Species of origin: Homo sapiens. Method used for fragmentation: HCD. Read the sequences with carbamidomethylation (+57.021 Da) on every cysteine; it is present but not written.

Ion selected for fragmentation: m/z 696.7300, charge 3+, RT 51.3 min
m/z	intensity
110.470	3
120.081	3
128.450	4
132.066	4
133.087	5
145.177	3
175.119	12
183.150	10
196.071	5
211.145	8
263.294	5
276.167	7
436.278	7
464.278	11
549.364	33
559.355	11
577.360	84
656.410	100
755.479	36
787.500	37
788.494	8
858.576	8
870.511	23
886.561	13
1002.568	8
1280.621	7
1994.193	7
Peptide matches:
1. RHGLIPLVNSMDVPGILTR	0.99
Modifications: none | Calculated monoisotopic mass: 2087.1674 Da | Error: +0.4 ppm | Intensity explained: 85% | Cleavages seen: 10 of 18 | Protein: Glutamyl-tRNA(Gln) amidotransferase subunit A, mitochondrial (QRSL1, Q9H0R6) | Order not shown by the fragments: R1-L4, P6-L7, N9-M11, G15-L17
Fragment ions:
656.410  y6
577.360  b5
787.500  b7
755.479  y7
549.364  a5
870.511  y8
886.561  b8
175.119  y1
464.278  b4
559.355  y5
183.150  int(IP-CO)
211.145  int(IP)
276.167  y2
436.278  a4